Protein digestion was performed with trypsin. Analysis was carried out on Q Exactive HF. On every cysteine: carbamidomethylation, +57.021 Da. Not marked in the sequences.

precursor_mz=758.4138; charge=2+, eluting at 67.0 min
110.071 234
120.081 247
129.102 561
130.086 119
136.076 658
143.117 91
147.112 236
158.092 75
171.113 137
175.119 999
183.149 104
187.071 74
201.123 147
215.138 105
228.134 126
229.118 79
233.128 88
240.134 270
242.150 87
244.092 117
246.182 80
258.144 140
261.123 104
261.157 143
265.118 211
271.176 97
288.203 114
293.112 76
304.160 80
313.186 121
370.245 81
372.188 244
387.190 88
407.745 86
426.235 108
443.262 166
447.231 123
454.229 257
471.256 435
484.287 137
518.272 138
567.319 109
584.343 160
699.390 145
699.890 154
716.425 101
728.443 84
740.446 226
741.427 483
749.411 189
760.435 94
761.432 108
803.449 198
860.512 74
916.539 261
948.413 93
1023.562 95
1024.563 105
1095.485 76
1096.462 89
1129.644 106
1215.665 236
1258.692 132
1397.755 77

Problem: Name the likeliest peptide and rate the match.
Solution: EKENVLSELDLVK, firm

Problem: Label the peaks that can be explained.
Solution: 147.112 y1, 246.182 y2, 716.425 y6, 803.449 y7, 916.539 y8, 1129.644 y10, 1258.692 y11, 258.144 b2, 387.190 b3, 129.102 y1-H2O, 130.086 y1-NH3, 699.390 y6-NH3, 240.134 b2-H2O, 749.411 precursor-H2O++